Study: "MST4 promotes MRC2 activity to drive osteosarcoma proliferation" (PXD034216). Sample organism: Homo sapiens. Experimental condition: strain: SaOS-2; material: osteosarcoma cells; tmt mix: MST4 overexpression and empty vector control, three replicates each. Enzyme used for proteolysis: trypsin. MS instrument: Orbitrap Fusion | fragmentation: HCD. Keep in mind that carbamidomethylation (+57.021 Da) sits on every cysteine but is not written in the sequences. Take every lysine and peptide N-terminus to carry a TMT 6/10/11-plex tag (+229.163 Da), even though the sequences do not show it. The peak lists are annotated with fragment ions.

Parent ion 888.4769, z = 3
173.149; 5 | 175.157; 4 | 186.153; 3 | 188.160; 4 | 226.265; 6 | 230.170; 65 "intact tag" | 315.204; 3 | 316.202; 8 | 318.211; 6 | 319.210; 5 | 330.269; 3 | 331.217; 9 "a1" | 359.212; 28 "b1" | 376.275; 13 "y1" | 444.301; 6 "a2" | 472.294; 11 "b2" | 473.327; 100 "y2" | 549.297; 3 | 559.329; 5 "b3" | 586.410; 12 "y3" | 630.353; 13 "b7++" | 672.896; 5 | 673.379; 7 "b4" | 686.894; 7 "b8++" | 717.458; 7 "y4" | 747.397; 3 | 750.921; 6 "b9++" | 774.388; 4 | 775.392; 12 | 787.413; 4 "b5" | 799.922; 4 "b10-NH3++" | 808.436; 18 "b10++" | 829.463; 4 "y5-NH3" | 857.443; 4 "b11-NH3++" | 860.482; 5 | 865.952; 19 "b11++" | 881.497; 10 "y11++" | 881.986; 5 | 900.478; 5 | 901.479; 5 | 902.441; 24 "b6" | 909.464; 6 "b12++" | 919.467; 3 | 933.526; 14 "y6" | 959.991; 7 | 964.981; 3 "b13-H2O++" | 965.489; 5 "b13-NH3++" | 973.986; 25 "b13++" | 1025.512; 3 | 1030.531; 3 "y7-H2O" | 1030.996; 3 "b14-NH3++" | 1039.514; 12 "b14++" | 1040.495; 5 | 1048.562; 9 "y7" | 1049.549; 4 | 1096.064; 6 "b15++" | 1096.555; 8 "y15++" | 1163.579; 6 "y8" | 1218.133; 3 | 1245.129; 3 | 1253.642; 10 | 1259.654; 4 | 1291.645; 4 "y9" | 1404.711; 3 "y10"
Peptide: EISNNDKLQDDSEMLPK (near certain)
PTMs: only the fixed ones; Calculated monoisotopic mass: 2662.4092 Da; Precursor mass error: -0.1 ppm; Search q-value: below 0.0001; Organism: Homo sapiens